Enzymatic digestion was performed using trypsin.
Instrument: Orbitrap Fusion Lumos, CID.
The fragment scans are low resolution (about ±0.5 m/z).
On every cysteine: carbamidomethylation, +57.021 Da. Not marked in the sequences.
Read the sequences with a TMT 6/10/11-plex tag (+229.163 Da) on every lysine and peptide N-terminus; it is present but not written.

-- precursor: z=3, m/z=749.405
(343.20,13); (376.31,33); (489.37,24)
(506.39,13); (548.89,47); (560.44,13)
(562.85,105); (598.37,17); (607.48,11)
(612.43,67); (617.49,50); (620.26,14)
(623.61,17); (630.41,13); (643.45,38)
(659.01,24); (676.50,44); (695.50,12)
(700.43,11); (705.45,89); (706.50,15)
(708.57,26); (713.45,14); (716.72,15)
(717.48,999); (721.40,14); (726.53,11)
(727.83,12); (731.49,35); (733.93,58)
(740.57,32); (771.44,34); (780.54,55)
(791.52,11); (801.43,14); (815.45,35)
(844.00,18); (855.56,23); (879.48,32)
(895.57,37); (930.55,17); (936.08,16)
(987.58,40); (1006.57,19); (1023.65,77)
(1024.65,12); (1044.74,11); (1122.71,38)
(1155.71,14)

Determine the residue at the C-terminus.
Lysine [K].

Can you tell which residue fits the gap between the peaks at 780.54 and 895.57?
Observed difference: 115.03. Matching residue: aspartate (D). Residue mass: 115.03.

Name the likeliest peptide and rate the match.
SYGPAPGAGHVQDYGALK (prob. 0.99)

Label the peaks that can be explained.
* 376.31 = y_1
* 489.37 = y_2
* 562.85 = b_10^2
* 612.43 = b_11^2
* 617.49 = y_4
* 659.01 = y_10^2
* 676.50 = b_12^2
* 705.45 = b_5
* 706.50 = b_5 M+1
* 733.93 = b_13^2
* 771.44 = y_13^2
* 780.54 = y_5
* 815.45 = b_14^2
* 855.56 = y_15^2
* 879.48 = b_16^2
* 895.57 = y_6
* 987.58 = b_9
* 1023.65 = y_7
* 1024.65 = y_7 M+1
* 1122.71 = y_8

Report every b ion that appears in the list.
b5, b9, b10, b11, b12, b13, b14 and b16.

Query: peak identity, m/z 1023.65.
m/z 1023.65: y_7, the last 7 residues (QDYGALK), charge 1+.